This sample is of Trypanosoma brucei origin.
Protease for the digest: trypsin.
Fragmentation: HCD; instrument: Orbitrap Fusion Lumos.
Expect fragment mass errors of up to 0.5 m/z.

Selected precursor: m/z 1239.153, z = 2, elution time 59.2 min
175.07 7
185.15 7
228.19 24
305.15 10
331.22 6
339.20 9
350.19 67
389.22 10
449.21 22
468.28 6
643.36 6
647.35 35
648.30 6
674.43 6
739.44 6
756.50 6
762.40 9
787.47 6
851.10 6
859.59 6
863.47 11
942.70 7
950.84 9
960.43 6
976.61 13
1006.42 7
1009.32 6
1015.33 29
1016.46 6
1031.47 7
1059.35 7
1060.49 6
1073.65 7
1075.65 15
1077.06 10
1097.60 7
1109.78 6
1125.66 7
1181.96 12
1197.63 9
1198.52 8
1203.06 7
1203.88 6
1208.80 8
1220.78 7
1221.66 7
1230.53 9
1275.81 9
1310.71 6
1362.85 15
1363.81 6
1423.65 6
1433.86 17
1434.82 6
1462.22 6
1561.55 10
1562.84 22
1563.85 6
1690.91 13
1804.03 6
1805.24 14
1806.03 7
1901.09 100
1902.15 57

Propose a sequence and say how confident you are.
DAYVKPLQEASSIVLTDGASTGVR (0.99)

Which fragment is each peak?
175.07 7 y1
185.15 7 ?
228.19 24 ?
305.15 10 ?
331.22 6 y3
339.20 9 ?
350.19 67 b3
389.22 10 ?
449.21 22 b4
468.28 6 ?
643.36 6 ?
647.35 35 y7
648.30 6 y7 M+1
674.43 6 b6
739.44 6 ?
756.50 6 ?
762.40 9 y8
787.47 6 b7
851.10 6 ?
859.59 6 ?
863.47 11 y9
942.70 7 ?
950.84 9 ?
960.43 6 ?
976.61 13 y10
1006.42 7 ?
1009.32 6 ?
1015.33 29 y20++
1016.46 6 ?
1031.47 7 ?
1059.35 7 ?
1060.49 6 ?
1073.65 7 ?
1075.65 15 y11
1077.06 10 ?
1097.60 7 b10-H2O
1109.78 6 ?
1125.66 7 ?
1181.96 12 y23++
1197.63 9 ?
1198.52 8 ?
1203.06 7 ?
1203.88 6 ?
1208.80 8 ?
1220.78 7 ?
1221.66 7 ?
1230.53 9 precursor-H2O++
1275.81 9 y13
1310.71 6 ?
1362.85 15 y14
1363.81 6 y14 M+1
1423.65 6 ?
1433.86 17 y15
1434.82 6 y15 M+1
1462.22 6 ?
1561.55 10 ?
1562.84 22 y16
1563.85 6 y16 M+1
1690.91 13 y17
1804.03 6 y18
1805.24 14 ?
1806.03 7 ?
1901.09 100 y19
1902.15 57 y19 M+1

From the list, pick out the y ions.
y1, y3, y7, y8, y9, y10, y11, y13, y14, y15, y16, y17, y18, y19, y20 and y23.